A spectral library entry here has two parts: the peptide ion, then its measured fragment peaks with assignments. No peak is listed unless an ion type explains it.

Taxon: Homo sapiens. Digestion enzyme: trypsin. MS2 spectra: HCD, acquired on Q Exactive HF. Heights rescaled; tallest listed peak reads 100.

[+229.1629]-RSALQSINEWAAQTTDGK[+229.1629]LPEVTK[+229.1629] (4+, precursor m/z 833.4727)
159.092 49 immonium W
227.102 9 int. PE
230.170 100 intact tag
244.093 8 int. NE
376.276 46 y1
393.246 14 b5²⁺
415.286 8 int. GK[+229.1629]
436.761 23 b6²⁺
477.323 24 y2
493.304 7 b7²⁺
550.325 38 b8²⁺
576.392 22 y3
614.846 62 b9²⁺
640.399 8 b4-NH3
665.429 53 y8²⁺
707.886 23 b10²⁺
722.941 7 y9²⁺
743.404 16 b11²⁺
773.467 10 y10²⁺
802.487 71 y5
823.990 13 y11²⁺
844.520 8 a6
872.514 13 b6
888.020 9 y12²⁺
915.572 12 y6
923.538 18 y13²⁺
957.603 10 a7
959.057 11 y14²⁺
985.601 7 b7
1099.643 12 b8
1200.690 16 a9
1228.686 24 b9
Estimated confidence: 99%

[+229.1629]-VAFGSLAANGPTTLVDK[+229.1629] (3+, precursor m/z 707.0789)
120.081 30 immonium F
155.081 7 int. GP
230.170 86 intact tag
301.243 13 a1
329.238 22 b1
376.276 100 y1
400.276 27 b2
491.302 62 y2
547.344 21 b3
590.371 72 y3
604.366 23 b4
663.403 16 a5
673.387 38 b5-H2O
691.397 84 b5
703.455 30 y4
776.487 14 a6
786.469 12 b6-H2O
804.477 43 b6
875.518 51 b7
946.556 22 b8
1002.602 7 y7
1060.598 10 b9
1117.620 8 b10
Estimated confidence: 99%